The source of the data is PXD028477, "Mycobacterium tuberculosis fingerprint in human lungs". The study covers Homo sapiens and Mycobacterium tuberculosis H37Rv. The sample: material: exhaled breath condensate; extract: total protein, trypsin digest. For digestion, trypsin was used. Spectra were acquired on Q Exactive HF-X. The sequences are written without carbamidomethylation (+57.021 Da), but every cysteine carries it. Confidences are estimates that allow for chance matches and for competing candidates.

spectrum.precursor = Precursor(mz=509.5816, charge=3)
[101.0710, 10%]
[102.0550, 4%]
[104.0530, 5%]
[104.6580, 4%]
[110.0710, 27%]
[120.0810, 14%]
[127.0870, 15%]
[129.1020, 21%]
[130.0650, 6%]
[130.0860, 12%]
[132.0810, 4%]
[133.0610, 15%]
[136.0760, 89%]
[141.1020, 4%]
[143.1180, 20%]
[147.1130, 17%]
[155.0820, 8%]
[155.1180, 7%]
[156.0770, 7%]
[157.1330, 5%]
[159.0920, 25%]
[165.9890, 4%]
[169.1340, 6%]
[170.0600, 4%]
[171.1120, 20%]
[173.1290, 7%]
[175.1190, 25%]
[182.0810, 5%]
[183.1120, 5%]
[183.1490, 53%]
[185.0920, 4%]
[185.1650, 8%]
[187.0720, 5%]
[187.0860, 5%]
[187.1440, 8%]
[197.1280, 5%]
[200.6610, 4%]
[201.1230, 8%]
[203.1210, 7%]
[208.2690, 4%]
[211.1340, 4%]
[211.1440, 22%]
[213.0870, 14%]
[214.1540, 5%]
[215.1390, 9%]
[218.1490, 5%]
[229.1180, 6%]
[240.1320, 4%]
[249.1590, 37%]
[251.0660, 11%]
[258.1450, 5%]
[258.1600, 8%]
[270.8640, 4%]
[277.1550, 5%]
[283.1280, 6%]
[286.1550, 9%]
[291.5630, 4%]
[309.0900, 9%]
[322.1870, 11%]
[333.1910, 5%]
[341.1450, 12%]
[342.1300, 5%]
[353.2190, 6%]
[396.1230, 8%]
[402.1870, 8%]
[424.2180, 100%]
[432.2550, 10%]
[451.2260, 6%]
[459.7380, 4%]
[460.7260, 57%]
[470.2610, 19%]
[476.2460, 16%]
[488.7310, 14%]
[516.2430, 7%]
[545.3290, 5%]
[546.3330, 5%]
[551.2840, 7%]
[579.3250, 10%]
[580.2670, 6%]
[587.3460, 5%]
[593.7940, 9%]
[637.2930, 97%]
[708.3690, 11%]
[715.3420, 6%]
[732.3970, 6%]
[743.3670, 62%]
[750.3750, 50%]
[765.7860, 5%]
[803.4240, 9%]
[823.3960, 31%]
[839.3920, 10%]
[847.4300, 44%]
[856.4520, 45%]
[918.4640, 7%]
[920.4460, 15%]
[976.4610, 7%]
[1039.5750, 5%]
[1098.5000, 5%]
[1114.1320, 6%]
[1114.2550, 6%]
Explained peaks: 147.1130 -> y1 +K, 333.1910 -> y2 +W, 839.3920 -> y6, 976.4610 -> y7 +H, 488.7310 -> y7++, 593.7940 -> y9++ +PI, 715.3420 -> y12++ +GGE, 155.0820 -> b2 +PG, 341.1450 -> b4 +GE, 551.2840 -> b6 +PI, 402.1870 -> b8++ +HD, 516.2430 -> b10++ +VE, 129.1020 -> y1-H2O, 130.0860 -> y1-NH3, 127.0870 -> a2, 102.0550 -> Imm-E, 110.0710 -> Imm-H, 136.0760 -> Imm-Y, 159.0920 -> Imm-W
Peptide candidates:
#1 PGGEPIHDVEYWK (confidence 0.90)
Calculated mass: 1525.7201 Da | Precursor mass error: +1.8 ppm | Bond coverage: 9 of 12 | Protein: Polyketide synthase Pks13 (pks13, I6X8D2) | Position in protein: 948-960 | Measured neutral mass: 1525.723 Da | Stretches of unproven order: G3-E4, P5-I6, V9-E10